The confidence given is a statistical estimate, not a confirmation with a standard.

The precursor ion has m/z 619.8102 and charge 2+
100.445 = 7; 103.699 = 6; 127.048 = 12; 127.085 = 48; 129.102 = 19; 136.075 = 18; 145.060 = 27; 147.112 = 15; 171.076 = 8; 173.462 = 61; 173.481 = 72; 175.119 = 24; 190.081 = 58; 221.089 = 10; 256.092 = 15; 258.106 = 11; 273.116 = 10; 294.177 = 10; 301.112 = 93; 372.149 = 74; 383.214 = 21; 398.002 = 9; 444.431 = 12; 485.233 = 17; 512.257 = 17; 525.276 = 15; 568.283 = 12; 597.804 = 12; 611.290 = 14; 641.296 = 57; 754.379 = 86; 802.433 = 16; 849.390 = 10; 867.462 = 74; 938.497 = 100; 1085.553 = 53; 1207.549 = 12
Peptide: [Carbamidomethyl]-DQALIEEHAR
ID confidence: 55%
Not ruled out: D[Carbamidomethyl]QALIEEHAR [10%]; other [35%]
Localization is not certain.
Observed mass: 1237.606 Da
Peak labels for the first candidate:
* 938.497 = y8
* 301.112 = b2
* 754.379 = y6
* 867.462 = y7
* 372.149 = b3
* 641.296 = y5
* 145.060 = a1
* 175.119 = y1
* 383.214 = y3
* 485.233 = b4
* 512.257 = y4
* 611.290 = precursor-NH3^2+
* 273.116 = a2

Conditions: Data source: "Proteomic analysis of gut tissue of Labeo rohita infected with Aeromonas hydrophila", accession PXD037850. The sample originates from Labeo rohita. The sample: material: intestine tissue; treatment: vehicle (PBS injection); time: 48 hours post infection. Peptides were produced with trypsin as the protease. Spectra were acquired by HCD fragmentation; the instrument was Orbitrap Fusion.